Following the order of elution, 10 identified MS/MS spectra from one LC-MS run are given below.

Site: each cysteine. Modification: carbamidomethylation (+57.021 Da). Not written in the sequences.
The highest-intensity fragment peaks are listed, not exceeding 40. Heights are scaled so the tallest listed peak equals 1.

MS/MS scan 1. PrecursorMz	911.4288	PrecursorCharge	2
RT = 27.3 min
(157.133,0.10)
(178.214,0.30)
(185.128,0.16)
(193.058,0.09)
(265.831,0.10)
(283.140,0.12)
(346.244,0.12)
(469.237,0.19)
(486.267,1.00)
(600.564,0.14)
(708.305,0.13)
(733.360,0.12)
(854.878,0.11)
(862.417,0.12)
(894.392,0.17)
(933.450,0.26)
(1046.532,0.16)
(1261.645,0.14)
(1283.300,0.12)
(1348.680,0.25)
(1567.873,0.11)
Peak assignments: y3 (346.244), y6 (733.360), y7 (862.417), y8 (933.450), y9 (1046.532), y11 (1261.645), y12 (1348.680), y15++ (854.878), b2 (185.128), a2 (157.133)
Best candidate: IAECSSQLAEEEEKAK
Confidence: confident, 99%
Bonds covered: 9 of 15

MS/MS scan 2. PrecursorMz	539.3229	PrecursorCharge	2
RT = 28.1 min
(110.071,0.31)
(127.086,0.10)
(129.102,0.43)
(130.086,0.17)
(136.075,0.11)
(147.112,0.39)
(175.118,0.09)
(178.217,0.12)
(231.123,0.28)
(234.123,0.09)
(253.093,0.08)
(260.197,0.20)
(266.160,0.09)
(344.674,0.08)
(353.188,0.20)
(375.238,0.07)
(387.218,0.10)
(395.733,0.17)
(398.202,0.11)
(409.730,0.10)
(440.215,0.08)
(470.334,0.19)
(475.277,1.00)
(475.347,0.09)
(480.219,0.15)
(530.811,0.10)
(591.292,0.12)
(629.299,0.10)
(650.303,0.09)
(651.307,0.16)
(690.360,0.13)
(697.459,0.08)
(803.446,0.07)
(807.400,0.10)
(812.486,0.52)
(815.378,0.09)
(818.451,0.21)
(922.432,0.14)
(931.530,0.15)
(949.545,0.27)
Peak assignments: y1 (147.112), y2 (260.197), y4 (470.334), y6 (697.459), y7 (812.486), y8 (949.545), y8++ (475.277), b2 (266.160), b6++ (353.188), b7 (818.451), b7++ (409.730), b8 (931.530), y1-H2O (129.102), y1-NH3 (130.086), b5-NH3 (591.292), b6-NH3++ (344.674), precursor-NH3++ (530.811), internal HD (253.093), internal DLNP (440.215), internal HDLN (480.219), imm H (110.071)
Best candidate: KHDLNPLIK
Confidence: confident, 99%
Bonds covered: 7 of 8

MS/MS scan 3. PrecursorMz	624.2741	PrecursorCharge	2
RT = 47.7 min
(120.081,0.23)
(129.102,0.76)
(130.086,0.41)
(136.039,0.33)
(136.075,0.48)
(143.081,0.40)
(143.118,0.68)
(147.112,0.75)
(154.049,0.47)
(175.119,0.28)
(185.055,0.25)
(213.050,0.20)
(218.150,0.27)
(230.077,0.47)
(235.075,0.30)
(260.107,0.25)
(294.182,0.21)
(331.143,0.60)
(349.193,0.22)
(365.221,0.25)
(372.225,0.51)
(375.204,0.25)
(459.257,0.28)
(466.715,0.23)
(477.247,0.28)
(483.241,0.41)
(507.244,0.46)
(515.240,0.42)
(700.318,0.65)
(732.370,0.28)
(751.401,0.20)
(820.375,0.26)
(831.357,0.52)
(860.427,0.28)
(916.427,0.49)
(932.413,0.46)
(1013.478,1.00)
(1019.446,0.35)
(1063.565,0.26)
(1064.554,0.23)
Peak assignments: y1 (147.112), y8 (916.427), y9 (1013.478), y9++ (507.244), b2 (235.075), y1-H2O (129.102), y1-NH3 (130.086), imm F (120.081), imm Y (136.075)
Best candidate: SM(+15.99)PPSFGYSMK
Confidence: probable, 90%
Bonds covered: 3 of 10

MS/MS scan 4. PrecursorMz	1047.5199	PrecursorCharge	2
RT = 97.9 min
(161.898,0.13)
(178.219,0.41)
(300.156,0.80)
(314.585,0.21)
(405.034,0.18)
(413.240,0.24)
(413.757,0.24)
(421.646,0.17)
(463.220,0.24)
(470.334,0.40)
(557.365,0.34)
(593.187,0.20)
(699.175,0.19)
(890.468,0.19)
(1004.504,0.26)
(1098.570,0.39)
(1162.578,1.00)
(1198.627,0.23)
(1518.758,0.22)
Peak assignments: y4 (470.334), y5 (557.365), y8 (890.468), y9 (1004.504), y11 (1162.578), y14 (1518.758), b3 (300.156), b4 (413.240)
Best candidate: AIDIYEQVGTNAM(+15.99)DSPLLK
Confidence: probable, 90%
Bonds covered: 8 of 18

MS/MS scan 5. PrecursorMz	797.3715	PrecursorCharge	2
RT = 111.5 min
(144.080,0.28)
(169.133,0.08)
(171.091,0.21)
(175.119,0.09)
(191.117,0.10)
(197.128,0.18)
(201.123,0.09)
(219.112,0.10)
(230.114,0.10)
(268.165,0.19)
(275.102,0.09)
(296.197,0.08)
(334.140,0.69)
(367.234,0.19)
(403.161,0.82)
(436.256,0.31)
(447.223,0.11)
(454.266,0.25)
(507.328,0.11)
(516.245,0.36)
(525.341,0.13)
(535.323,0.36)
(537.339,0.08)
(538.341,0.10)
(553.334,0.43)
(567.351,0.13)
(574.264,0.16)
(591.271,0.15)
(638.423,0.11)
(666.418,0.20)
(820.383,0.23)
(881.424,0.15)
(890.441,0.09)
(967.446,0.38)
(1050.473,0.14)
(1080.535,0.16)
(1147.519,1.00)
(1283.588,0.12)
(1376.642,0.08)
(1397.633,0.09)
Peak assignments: y1 (175.119), y7 (890.441), y8 (1050.473), y9 (1147.519), y9++ (574.264), b2 (219.112), b3 (334.140), b4 (447.223), a2 (191.117)
Best candidate: FADLPCELQDMVR
Confidence: confident, 99%
Bonds covered: 6 of 12

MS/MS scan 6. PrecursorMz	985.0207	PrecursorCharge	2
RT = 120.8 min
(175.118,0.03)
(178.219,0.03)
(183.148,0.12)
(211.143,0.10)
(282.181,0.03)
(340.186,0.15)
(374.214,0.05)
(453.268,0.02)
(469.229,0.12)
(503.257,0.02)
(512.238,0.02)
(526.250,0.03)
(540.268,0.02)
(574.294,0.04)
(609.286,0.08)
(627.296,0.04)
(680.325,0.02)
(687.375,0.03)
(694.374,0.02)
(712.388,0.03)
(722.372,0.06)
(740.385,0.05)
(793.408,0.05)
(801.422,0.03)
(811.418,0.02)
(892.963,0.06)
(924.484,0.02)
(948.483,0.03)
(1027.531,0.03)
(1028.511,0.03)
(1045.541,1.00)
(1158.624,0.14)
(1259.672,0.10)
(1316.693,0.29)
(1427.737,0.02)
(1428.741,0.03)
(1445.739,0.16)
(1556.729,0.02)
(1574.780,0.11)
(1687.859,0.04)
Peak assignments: y1 (175.118), y3 (374.214), y4 (503.257), y5 (574.294), y6 (687.375), y7 (801.422), y8 (948.483), y9 (1045.541), y10 (1158.624), y11 (1259.672), y12 (1316.693), y13 (1445.739), y14 (1574.780), y15 (1687.859), y16++ (892.963), b3 (282.181), b8 (811.418), y9-H2O (1027.531), y9-NH3 (1028.511), y13-H2O (1427.737), b8-H2O (793.408), internal PL-CO (183.148), internal PL (211.143), internal PLE (340.186), internal PLEE (469.229), internal PLEEG (526.250), internal PLEEGT (627.296), y13-H2O isotope (1428.741)
Best candidate: IAPLEEGTLPFNLAEAQR
Confidence: confident, 99%
Bonds covered: 15 of 17

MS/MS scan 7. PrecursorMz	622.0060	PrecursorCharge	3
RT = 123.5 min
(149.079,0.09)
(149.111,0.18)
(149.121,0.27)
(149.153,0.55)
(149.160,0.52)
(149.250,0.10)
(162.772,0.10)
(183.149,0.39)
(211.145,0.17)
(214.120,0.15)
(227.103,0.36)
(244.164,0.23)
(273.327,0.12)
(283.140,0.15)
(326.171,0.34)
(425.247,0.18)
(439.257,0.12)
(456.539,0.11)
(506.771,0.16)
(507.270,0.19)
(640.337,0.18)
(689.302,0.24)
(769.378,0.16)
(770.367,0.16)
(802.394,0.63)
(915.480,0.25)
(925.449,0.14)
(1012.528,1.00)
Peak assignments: y2 (244.164), y6 (689.302), y7 (802.394), y8 (915.480), y9 (1012.528), y9++ (506.771), b2 (214.120), b6 (640.337), b3-H2O (283.140), internal LP-CO (183.149), internal LP (211.145), internal PE (227.103), internal PEV (326.171), internal LPEV (439.257), y9++ isotope (507.270)
Best candidate: VNSLPEVLPILNSDEPK
Confidence: probable, 90%
Bonds covered: 7 of 16

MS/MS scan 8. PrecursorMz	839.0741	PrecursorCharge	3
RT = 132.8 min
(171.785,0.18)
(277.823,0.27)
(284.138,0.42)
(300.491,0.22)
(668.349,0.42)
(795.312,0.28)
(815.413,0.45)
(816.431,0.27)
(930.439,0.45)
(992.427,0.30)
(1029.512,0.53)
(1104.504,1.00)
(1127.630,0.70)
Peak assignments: y6 (668.349), y7 (815.413), y8 (930.439), y9 (1029.512), b7 (795.312), b10 (1104.504), internal PW (284.138)
Best candidate: (-17.03)-QGDPNYHPVLPWVVDFTTPHGR
Confidence: probable, 90%
Bonds covered: 6 of 21

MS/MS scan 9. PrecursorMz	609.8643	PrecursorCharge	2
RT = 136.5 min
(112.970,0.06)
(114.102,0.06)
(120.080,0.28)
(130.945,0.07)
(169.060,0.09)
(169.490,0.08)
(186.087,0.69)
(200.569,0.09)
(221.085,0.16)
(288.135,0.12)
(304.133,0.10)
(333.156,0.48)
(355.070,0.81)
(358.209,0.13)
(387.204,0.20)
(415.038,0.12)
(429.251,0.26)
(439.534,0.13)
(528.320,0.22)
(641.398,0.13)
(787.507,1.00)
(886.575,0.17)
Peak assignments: y7 (787.507), y8 (886.575), b2 (186.087), b3 (333.156), b2-NH3 (169.060), internal PFIA (429.251), internal PFIAV (528.320), internal PFIAVL (641.398), imm F (120.080)
Best candidate: ANFVPFIAVLK
Confidence: probable, 90%
Bonds covered: 3 of 10

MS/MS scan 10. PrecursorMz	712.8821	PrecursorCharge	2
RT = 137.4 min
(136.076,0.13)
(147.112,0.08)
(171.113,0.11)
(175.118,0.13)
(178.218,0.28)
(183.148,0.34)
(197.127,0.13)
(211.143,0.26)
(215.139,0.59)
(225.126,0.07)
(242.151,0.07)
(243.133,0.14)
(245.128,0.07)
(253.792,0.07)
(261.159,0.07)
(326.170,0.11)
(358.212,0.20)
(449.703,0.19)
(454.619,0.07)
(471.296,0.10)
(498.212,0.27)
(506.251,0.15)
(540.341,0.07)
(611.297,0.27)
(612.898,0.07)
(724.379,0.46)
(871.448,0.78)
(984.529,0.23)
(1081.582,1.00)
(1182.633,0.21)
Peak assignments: y1 (175.118), y3 (498.212), y4 (611.297), y5 (724.379), y6 (871.448), y7 (984.529), y8 (1081.582), y9 (1182.633), b2 (243.133), b2-H2O (225.126), b3-H2O (326.170), a2 (215.139), internal PL-CO (183.148), internal PL (211.143), internal LF (261.159), internal PLF (358.212), internal PLFL (471.296), imm Y (136.076)
Best candidate: EITPLFLIYCR
Confidence: confident, 99%
Bonds covered: 8 of 10

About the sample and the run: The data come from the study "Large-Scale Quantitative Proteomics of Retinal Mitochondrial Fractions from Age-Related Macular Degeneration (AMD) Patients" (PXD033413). The sample derives from Homo sapiens. Conditions of this sample: material: retinal pigment epithelium, organelle-enriched fraction; clinical group: no AMD (Minnesota Grading System stage 1). For digestion, trypsin was used. The instrument used was Orbitrap Fusion Lumos.